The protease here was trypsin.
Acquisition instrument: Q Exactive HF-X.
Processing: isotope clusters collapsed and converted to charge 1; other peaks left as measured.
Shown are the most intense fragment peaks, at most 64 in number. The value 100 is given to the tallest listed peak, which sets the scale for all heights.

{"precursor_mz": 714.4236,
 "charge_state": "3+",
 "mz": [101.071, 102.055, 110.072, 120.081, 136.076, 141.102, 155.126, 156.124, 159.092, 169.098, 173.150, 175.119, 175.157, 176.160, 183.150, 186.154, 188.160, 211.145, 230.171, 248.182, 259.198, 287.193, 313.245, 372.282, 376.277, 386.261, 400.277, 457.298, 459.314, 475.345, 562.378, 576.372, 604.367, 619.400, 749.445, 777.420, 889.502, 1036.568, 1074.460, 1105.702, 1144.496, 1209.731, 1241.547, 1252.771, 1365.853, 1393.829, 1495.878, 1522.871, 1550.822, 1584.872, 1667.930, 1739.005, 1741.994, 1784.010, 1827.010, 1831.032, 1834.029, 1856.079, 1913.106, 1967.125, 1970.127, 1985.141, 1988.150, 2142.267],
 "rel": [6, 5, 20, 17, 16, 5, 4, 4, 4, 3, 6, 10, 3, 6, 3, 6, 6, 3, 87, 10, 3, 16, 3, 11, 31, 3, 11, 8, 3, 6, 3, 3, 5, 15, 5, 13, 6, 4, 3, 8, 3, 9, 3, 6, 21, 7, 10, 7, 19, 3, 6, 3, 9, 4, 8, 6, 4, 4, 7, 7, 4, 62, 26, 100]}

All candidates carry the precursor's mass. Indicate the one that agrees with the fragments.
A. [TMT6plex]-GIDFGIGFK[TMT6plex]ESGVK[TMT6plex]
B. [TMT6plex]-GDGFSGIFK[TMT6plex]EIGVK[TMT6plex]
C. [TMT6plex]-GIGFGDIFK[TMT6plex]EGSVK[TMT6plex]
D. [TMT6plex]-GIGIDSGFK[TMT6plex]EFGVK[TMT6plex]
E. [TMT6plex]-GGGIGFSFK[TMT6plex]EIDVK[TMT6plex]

C fits best. A count of matched b and y ions gives 12 for A, 3 for B, 16 for C, 6 for D and 3 for E.

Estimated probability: 0.99
Identified fragments:
230.171: cleaved tag
376.277: y1
1365.853: y8
120.081: imm. F
287.193: b1
619.400: y4
372.282: a2
400.277: b2
1741.994: y12
457.298: b3
1105.702: y6
1393.829: b9
1522.871: b10
1252.771: y7
889.502: b7
475.345: y2
102.055: imm. E
604.367: b4
1036.568: b8
576.372: a4
562.378: y3
259.198: a1